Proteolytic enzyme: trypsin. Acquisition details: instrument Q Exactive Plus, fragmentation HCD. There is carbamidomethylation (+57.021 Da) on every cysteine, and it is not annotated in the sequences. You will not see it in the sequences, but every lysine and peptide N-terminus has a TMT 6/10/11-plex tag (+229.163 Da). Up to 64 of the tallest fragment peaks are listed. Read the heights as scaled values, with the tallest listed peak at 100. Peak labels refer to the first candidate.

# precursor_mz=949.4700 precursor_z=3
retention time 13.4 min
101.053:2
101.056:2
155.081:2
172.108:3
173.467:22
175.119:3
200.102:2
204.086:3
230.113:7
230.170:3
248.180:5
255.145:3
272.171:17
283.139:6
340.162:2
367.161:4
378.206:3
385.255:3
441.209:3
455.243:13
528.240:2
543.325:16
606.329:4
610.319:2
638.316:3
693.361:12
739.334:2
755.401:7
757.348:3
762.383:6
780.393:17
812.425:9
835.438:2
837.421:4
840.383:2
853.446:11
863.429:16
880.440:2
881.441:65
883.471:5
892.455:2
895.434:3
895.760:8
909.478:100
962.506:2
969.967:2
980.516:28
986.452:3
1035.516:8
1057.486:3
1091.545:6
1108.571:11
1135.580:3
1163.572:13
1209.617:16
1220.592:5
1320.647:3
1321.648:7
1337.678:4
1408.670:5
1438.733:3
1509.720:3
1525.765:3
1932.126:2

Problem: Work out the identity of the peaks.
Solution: [(175.12, "y(1)"), (272.17, "y(2)"), (385.26, "y(3)"), (543.33, "y(5)"), (755.40, "y(7)"), (378.21, "y(7)^2"), (812.43, "y(8)"), (909.48, "y(9)"), (455.24, "y(9)^2"), (980.52, "y(10)"), (1108.57, "y(11)"), (1209.62, "y(12)"), (1337.68, "y(13)"), (1438.73, "y(14)"), (1525.77, "y(15)"), (606.33, "b(4)"), (693.36, "b(5)"), (780.39, "b(6)"), (881.44, "b(7)"), (1035.52, "b(9)"), (1163.57, "b(10)"), (1220.59, "b(11)"), (1321.65, "b(12)"), (1408.67, "b(13)"), (1509.72, "b(14)"), (255.15, "y(2)-17"), (892.46, "y(9)-17"), (962.51, "y(10)-18"), (1091.55, "y(11)-17"), (1320.65, "y(13)-17"), (762.38, "b(6)-18"), (863.43, "b(7)-18"), (853.45, "a(7)"), (1135.58, "a(10)"), (155.08, "internal PG"), (172.11, "internal QA-28"), (200.10, "internal QA"), (230.11, "internal TQ"), (283.14, "internal PGQ"), (340.16, "internal PGQG"), (367.16, "internal PGPD"), (441.21, "internal PGQGT"), (528.24, "internal PGQGTS"), (230.17, "intact tag")]

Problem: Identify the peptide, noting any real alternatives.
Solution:
1. SSTTSSTPGQGTSTQTQAPGPDSALPR (confidence 99%)